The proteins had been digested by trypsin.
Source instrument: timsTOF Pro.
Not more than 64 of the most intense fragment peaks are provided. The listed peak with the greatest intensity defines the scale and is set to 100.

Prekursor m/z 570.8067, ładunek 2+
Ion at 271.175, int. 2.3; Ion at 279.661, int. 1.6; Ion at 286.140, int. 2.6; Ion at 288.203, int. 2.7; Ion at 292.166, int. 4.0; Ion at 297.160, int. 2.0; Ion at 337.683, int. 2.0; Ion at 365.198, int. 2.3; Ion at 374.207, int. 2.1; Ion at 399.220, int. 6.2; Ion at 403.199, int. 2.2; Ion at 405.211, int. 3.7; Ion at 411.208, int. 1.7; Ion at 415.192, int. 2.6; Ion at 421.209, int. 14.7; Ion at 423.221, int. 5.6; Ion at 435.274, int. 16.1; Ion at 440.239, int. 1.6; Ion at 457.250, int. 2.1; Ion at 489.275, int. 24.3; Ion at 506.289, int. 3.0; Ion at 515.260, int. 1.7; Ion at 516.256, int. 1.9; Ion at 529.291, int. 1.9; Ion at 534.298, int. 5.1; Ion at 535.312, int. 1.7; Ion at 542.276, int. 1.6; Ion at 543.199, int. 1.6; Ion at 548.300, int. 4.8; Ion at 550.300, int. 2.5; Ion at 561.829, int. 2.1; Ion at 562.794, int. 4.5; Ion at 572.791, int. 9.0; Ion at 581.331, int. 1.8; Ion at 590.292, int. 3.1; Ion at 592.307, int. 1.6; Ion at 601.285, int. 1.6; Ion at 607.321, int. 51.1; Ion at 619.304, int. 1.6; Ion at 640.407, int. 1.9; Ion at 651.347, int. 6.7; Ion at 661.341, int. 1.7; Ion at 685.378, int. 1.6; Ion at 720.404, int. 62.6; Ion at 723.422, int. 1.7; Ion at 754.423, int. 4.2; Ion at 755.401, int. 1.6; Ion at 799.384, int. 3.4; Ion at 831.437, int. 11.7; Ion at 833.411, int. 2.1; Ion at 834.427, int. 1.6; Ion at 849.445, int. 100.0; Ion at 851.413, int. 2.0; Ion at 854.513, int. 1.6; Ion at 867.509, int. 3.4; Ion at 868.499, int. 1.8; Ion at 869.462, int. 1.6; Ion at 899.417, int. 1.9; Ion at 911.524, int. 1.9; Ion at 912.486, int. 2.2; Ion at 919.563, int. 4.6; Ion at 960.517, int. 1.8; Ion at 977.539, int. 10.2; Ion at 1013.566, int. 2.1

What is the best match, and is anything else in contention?
1. YKELGDFIR, probability 99%

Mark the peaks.
849.45 is y7+, 720.40 is y6+, 607.32 is y5+, 489.28 is y8++, 435.27 is y3+, 421.21 is b3+, 831.44 is y7-H2O+, 977.54 is y8+, 534.30 is b4+, 292.17 is b2+, 590.29 is y5-NH3+, 288.20 is y2+, 286.14 is int. LGD, 550.30 is y4+, 271.18 is y2-NH3+, 403.20 is b3-H2O+, 960.52 is y8-NH3+

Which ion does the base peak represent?
The ion at m/z 849.445 is y7+, corresponding to the last 7 residues (ELGDFIR), charge 1+.